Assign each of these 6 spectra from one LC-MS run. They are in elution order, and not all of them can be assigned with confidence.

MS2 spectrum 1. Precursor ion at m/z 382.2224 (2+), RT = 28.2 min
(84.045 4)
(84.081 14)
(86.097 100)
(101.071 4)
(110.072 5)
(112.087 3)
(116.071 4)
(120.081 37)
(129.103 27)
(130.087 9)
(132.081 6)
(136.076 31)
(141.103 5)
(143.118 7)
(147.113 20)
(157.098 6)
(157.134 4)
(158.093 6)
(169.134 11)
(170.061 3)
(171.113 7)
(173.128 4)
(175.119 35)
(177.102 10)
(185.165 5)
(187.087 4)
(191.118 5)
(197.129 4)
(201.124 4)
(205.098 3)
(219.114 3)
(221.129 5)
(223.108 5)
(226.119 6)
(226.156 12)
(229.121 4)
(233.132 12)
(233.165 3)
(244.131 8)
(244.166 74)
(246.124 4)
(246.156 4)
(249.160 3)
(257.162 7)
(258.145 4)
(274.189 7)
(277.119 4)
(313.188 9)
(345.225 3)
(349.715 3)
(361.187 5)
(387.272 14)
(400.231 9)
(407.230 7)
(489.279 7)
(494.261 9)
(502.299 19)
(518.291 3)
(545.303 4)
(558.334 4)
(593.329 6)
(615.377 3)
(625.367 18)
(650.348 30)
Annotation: 147.113 y1 +K, 244.166 y2 +P, 407.230 y3 +Y, 494.261 y4 +S, 593.329 y5 +V, 650.348 y6 +G, 171.113 b2 +LG, 129.103 y1-H2O, 130.087 y1-NH3, 226.156 y2-H2O, 143.118 a2, 157.098 int(GV), 226.119 int(GVS-H2O), 244.131 int(GVS), 84.081 immonium K-NH3, 86.097 immonium L/I, 136.076 immonium Y
Top hit: LGVSYPK
Match confidence: 95%
Molecular formula: C36H58N8O10 | Precursor neutral mass: 762.430 Da

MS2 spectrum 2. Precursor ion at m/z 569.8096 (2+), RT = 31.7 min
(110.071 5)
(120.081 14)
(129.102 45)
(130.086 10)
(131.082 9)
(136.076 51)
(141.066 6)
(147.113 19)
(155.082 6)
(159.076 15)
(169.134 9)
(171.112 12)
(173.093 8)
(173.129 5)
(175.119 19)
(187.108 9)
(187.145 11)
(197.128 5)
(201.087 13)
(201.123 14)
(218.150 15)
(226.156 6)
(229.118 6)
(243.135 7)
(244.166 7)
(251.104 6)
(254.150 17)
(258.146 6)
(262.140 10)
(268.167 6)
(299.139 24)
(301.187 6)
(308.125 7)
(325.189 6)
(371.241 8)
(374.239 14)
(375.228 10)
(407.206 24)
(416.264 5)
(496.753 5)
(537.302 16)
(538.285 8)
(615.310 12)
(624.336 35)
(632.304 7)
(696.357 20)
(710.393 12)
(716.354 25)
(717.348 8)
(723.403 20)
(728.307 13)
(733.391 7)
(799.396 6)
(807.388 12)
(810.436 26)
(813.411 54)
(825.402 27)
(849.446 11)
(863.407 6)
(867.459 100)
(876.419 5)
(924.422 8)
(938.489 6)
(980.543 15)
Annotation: -
Top hit: no reliable match
Precursor neutral mass: 1137.605 Da

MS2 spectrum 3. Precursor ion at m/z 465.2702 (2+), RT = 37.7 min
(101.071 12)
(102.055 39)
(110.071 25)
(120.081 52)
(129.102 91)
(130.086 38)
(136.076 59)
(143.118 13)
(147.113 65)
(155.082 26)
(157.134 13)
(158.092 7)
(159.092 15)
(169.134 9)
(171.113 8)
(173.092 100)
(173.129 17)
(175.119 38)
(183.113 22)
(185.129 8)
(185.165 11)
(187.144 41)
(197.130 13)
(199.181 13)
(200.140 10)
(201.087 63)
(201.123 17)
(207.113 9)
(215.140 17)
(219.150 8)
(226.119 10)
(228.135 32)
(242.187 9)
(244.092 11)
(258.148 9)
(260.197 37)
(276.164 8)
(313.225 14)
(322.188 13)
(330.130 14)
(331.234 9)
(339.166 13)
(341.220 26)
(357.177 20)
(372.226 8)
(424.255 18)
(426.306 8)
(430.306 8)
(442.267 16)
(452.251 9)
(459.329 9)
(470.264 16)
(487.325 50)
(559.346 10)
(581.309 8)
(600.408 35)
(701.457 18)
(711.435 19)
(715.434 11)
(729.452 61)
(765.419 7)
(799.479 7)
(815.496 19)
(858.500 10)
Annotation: 147.113 y1 +K, 260.197 y2 +I, 430.306 y4 +GL, 487.325 y5 +G, 600.408 y6 +L, 729.452 y7 +E, 858.500 y8 +E, 201.087 b2 +AE, 330.130 b3 +E, 129.102 y1-H2O, 130.086 y1-NH3, 242.187 y2-H2O, 711.435 y7-H2O, 765.419 b8-H2O, 173.092 a2, 228.135 int(LGG), 341.220 int(LGGL), 357.177 int(ELGG), 102.055 immonium E
Top hit: AEELGGLIK
Match confidence: 98%
Molecular formula: C41H72N10O14 | Precursor neutral mass: 928.526 Da

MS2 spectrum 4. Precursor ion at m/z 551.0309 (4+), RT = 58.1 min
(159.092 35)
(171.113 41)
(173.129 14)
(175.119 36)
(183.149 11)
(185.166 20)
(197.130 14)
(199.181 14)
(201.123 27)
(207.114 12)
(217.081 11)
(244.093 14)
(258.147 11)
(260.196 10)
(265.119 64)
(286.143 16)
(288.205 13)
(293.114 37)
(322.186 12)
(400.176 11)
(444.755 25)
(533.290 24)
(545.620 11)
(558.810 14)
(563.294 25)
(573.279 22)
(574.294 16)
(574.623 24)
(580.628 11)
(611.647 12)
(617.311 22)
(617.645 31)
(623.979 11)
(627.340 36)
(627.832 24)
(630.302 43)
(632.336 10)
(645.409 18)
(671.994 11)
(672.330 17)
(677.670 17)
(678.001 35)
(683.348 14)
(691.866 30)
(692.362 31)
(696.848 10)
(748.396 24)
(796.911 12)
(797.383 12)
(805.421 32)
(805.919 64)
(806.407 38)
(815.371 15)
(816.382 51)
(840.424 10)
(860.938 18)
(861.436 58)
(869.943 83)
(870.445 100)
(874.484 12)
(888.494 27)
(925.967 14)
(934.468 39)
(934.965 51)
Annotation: 888.494 y7, 444.755 y7++, 558.810 y9++ +LD, 627.340 y10++ +H, 691.866 y11++ +E, 748.396 y12++ +L, 805.421 y13++ +N, 869.943 y14++ +E, 934.468 y15++ +E, 677.670 y16+++ +Y, 171.113 b2 +AV, 683.348 y11-NH3++, 796.911 y13-NH3++, 860.938 y14-H2O++, 861.436 y14-NH3++, 925.967 y15-NH3++, 678.001 y16+++ 13C, 692.362 y11++ 13C, 870.445 y14++ 13C, 934.965 y15++ 13C
Top hit: AVYEENLEHLDSVRRENK
Match confidence: 99%
Molecular formula: C93H149N29O33 | Precursor neutral mass: 2200.094 Da

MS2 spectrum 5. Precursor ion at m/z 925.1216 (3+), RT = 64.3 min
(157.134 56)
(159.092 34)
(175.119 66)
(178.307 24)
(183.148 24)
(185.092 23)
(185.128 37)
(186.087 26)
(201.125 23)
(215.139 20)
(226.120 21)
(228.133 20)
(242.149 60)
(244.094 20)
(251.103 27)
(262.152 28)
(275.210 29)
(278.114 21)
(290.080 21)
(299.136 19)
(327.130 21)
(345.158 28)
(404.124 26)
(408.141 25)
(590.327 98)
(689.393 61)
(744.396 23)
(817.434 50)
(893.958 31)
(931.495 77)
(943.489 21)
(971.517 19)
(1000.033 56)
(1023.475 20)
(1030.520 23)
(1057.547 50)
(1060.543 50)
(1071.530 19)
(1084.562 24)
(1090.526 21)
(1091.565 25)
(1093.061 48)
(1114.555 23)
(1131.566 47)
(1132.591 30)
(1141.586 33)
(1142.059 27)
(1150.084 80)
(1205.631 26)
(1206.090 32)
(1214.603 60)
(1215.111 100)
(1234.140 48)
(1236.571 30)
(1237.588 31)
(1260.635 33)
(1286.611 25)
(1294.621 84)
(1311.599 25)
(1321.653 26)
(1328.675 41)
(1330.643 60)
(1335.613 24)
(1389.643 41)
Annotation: -
Top hit: no confident match
Precursor neutral mass: 2772.343 Da

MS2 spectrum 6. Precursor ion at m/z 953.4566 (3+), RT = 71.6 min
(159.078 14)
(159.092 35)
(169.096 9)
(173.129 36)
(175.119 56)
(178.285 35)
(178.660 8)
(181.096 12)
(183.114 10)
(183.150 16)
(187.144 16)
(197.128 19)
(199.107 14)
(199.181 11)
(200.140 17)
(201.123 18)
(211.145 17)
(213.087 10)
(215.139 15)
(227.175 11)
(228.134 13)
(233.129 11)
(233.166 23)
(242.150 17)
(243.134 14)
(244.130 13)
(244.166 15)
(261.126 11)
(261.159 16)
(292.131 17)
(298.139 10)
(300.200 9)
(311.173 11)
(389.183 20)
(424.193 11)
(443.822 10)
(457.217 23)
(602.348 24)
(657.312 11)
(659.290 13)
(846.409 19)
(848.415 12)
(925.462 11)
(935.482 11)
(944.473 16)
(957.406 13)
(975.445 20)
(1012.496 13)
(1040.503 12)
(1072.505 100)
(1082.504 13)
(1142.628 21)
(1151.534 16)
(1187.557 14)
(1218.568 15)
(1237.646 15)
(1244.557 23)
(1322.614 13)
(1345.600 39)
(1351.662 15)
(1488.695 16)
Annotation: -
Top hit: no reliable match
Precursor neutral mass: 2857.348 Da

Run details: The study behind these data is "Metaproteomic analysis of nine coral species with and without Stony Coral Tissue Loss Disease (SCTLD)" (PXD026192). Metaproteomic survey of the coral holobiont in nine reef-building coral species sampled as apparently healthy colonies or colonies with Stony Coral Tissue Loss Disease (SCTLD), to find molecular traits of disease progression shared across species. The runs here cover six species. The sample: organism: Pseudodiploria strigosa; material: coral nubbin (tissue with skeleton). The proteins had been digested by trypsin. Instrument: Orbitrap Fusion Lumos.